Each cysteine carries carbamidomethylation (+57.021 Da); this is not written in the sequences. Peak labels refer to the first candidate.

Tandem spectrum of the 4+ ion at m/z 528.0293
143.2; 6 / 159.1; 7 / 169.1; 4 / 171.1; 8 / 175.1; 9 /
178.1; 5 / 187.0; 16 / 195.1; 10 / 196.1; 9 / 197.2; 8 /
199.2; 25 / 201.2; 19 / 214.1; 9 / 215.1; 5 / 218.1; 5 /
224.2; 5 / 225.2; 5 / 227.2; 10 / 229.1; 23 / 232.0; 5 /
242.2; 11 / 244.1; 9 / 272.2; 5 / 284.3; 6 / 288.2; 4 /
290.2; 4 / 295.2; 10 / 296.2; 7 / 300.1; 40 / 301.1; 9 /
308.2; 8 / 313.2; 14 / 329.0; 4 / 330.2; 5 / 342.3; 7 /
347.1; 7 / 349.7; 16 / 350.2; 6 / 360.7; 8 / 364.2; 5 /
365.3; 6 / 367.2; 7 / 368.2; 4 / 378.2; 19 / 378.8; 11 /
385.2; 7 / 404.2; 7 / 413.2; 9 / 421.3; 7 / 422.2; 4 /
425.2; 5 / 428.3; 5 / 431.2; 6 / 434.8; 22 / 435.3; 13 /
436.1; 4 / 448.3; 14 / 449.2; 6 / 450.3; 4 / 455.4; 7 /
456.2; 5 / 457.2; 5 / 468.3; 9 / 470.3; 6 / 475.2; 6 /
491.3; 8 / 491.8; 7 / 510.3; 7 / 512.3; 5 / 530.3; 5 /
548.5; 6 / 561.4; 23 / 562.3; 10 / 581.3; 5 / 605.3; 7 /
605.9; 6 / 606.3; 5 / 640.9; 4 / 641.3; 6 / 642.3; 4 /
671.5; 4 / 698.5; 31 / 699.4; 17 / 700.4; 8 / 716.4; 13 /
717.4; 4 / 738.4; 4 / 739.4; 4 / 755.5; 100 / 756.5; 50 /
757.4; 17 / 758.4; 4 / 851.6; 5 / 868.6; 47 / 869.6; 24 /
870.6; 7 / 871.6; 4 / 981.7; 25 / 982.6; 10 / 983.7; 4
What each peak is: 175.1 -> y1 +R; 288.2 -> y2 +I; 448.3 -> y3 +C; 561.4 -> y4 +L; 698.5 -> y5 +H; 755.5 -> y6 +G; 378.2 -> y6++; 868.6 -> y7 +I; 434.8 -> y7++; 981.7 -> y8 +I; 640.9 -> y11++ +ADL; 242.2 -> b2 +QL; 313.2 -> b3 +A; 530.3 -> b5 +CG; 716.4 -> b7 +EG; 431.2 -> y3-NH3; 738.4 -> y6-NH3; 224.2 -> b2-H2O; 295.2 -> b3-H2O; 512.3 -> b5-H2O; 214.1 -> a2; 449.2 -> y3 13C; 562.3 -> y4 13C; 699.4 -> y5 13C; 717.4 -> b7 13C; 756.5 -> y6 13C; 869.6 -> y7 13C; 982.6 -> y8 13C
Sequence: QLACGEGLADLIIGHLCIR (almost certain, 99%)
Mods: only the fixed ones | Elemental formula: C90H153N27O27S2 | Calculated monoisotopic mass: 2108.0871 Da | Matched intensity: 47% | Bond coverage: 13 of 18 | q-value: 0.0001 | Stretches of unproven order: Q1-L2, C4-G5, E6-G7, A9-L11

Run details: Digestion was done with trypsin. Dissociation method: HCD. Fragment masses are of low resolution, good to about 0.5 m/z.